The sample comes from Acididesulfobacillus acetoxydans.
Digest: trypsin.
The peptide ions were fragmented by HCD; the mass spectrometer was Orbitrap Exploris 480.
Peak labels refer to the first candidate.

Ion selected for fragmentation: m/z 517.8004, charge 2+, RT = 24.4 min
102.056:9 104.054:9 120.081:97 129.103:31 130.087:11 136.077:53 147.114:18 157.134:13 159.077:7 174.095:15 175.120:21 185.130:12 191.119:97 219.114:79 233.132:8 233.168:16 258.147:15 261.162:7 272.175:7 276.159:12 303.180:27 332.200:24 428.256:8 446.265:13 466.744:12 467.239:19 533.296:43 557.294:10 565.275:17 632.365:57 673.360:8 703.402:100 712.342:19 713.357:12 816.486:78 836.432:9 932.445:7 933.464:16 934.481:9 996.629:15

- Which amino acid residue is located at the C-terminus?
  Lysine, K.

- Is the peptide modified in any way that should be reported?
  No.

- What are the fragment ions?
  703.402 [y7]; 191.119 [a2]; 120.081 [immonium F]; 219.114 [b2]; 816.486 [y8]; 632.365 [y6]; 533.296 [y5]; 129.103 [y1-H2O]; 332.200 [b3]; 147.114 [y1]; 233.168 [internal FL-CO]; 258.147 [y2-H2O]; 157.134 [internal LA-CO]; 446.265 [y4]; 185.130 [internal LA]; 276.159 [y2]; 130.087 [y1-NH3]; 102.056 [immonium E]; 428.256 [y4-H2O]; 261.162 [internal FL]

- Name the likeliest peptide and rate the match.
  AFLAVSGIEK
P(correct): 0.99

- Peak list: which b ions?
  b2 and b3.

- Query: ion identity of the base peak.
  At m/z 703.402: y7, corresponding to the last 7 residues (AVSGIEK), charge 1+.

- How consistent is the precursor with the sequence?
  Compared with the calculated m/z (517.7977), the error amounts to +5.3 ppm.